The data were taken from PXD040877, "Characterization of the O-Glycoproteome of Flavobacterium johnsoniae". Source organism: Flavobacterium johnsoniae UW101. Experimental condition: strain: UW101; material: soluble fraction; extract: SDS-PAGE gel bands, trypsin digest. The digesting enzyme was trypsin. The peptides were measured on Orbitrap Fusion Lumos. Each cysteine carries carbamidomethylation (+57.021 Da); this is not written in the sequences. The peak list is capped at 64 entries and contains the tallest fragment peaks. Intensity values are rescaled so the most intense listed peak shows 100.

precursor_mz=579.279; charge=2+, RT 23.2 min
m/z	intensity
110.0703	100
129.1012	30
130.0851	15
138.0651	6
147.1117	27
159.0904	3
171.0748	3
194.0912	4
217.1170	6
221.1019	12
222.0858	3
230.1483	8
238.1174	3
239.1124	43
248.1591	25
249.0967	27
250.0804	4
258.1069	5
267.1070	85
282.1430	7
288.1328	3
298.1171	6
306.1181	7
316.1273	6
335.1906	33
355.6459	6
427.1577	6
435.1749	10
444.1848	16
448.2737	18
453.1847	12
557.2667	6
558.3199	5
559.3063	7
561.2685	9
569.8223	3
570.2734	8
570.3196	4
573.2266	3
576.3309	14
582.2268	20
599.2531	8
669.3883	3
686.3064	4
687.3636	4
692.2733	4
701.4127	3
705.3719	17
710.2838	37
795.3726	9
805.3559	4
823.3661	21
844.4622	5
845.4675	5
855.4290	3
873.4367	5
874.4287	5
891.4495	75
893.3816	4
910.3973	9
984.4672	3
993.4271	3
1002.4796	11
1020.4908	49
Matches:
- HEWEQLSTK 99%
Elemental formula: C51H76N14O17 | Backbone bonds with an ion: 8 of 8 | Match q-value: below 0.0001 | Protein match: Replicative DNA helicase (Fjoh_0041, A5FNY6) | Order not shown by the fragments: none
Fragment ions:
110.0703	100	imm H
129.1012	30	y1-H2O
130.0851	15	y1-NH3
138.0651	6	unassigned
147.1117	27	y1
159.0904	3	imm W
171.0748	3	unassigned
194.0912	4	unassigned
217.1170	6	unassigned
221.1019	12	unassigned
222.0858	3	unassigned
230.1483	8	y2-H2O
238.1174	3	unassigned
239.1124	43	a2
248.1591	25	y2
249.0967	27	b2-H2O
250.0804	4	unassigned
258.1069	5	internal EQ
267.1070	85	b2
282.1430	7	unassigned
288.1328	3	internal EW-CO
298.1171	6	internal EW-H2O
306.1181	7	unassigned
316.1273	6	internal EW
335.1906	33	y3
355.6459	6	b5 2+
427.1577	6	unassigned
435.1749	10	b3-H2O
444.1848	16	internal WEQ
448.2737	18	y4
453.1847	12	b3
557.2667	6	internal WEQL
558.3199	5	y5-H2O
559.3063	7	y5-NH3
561.2685	9	unassigned
569.8223	3	unassigned
570.2734	8	precursor-H2O 2+
570.3196	4	unassigned
573.2266	3	internal EWEQ
576.3309	14	y5
582.2268	20	b4
599.2531	8	unassigned
669.3883	3	unassigned
686.3064	4	unassigned
687.3636	4	y6-H2O
692.2733	4	b5-H2O
701.4127	3	unassigned
705.3719	17	y6
710.2838	37	b5
795.3726	9	a6
805.3559	4	b6-H2O
823.3661	21	b6
844.4622	5	unassigned
845.4675	5	unassigned
855.4290	3	unassigned
873.4367	5	y7-H2O
874.4287	5	y7-NH3
891.4495	75	y7
893.3816	4	unassigned
910.3973	9	b7
984.4672	3	unassigned
993.4271	3	b8-H2O
1002.4796	11	y8-H2O
1020.4908	49	y8